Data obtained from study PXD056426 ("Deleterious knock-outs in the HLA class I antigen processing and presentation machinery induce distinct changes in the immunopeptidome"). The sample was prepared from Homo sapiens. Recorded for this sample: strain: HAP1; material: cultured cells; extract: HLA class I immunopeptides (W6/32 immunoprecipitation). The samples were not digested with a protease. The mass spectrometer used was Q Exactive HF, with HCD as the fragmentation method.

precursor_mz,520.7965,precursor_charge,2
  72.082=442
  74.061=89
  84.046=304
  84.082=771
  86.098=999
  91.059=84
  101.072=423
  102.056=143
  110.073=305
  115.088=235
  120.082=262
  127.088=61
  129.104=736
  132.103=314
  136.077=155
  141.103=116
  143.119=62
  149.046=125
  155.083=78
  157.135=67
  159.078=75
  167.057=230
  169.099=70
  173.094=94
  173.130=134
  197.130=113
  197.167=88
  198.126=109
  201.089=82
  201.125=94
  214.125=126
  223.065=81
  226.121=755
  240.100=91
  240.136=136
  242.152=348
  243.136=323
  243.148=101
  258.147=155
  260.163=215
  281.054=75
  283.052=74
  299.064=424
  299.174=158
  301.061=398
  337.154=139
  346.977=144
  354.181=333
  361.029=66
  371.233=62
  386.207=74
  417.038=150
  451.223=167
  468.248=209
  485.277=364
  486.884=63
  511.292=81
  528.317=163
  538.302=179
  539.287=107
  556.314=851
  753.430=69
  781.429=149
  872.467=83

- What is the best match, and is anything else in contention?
  KEQGIPQQL
Confidence in the match: 99%

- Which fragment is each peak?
  86.098 [imm. L/I] | 556.314 [b5] | 84.082 [imm. K-NH3] | 101.072 [imm. Q] | 485.277 [y4] | 242.152 [y2-H2O] | 354.181 [int. PQQ] | 243.136 [y2-NH3] | 132.103 [y1] | 84.046 [imm. E-H2O] | 260.163 [y2] | 468.248 [y4-NH3] | 538.302 [b5-H2O] | 528.317 [a5] | 299.174 [int. QGI] | 258.147 [b2] | 781.429 [b7] | 102.056 [imm. E] | 240.136 [b2-H2O] | 539.287 [b5-NH3] | 386.207 [b3] | 753.430 [a7]

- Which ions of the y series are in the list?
  y1, y2 and y4.

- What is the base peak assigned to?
  m/z: 86.098 | Ion: imm. L/I | Description: the immonium ion of leucine or isoleucine

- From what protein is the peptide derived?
  Protein stum homolog (STUM, Q69YW2), residues 133 to 141.